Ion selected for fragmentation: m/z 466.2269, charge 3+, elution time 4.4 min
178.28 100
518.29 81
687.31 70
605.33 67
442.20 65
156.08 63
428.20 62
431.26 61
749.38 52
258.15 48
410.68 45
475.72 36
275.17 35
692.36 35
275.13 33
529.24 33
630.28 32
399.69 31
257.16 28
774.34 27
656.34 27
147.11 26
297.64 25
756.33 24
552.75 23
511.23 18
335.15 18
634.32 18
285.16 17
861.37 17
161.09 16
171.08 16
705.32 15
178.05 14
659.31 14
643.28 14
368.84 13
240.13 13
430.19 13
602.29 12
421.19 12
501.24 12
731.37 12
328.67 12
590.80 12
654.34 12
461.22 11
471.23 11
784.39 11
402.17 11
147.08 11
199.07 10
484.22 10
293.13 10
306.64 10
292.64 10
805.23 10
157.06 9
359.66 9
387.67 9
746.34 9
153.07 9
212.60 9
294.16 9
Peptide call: ESSRSTGSSSGVQK
Confidence: firm, 99%
Precursor error: -0.1 ppm
Intensity explained: 50%
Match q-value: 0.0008
Residues whose order the peaks leave open: S3-T6, G11-V12
Assigned peaks: 518.29: y5 | 687.31: b7-H2O | 605.33: y6 | 442.20: b4-H2O | 431.26: y4 | 749.38: y8 | 258.15: y2-NH3 | 275.17: y2 | 692.36: y7 | 529.24: b5-H2O | 630.28: b6-H2O | 257.16: y2-H2O | 774.34: b8-H2O | 147.11: y1 | 552.75: b12-H2O++ | 634.32: y13++ | 285.16: internal GVQ | 861.37: b9-H2O | 705.32: b7 | 731.37: y8-H2O | 590.80: y12++ | 199.07: b2-H2O | 387.67: b8-H2O++ | 294.16: y6-H2O++

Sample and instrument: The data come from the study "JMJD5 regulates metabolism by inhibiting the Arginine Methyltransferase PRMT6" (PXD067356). Species listed for the study: Homo sapiens and Mus musculus. Conditions of this sample: genotype: JMJD5 wild type. The proteins underwent trypsin digestion. The instrument was Orbitrap Fusion Lumos, and the fragmentation method was HCD.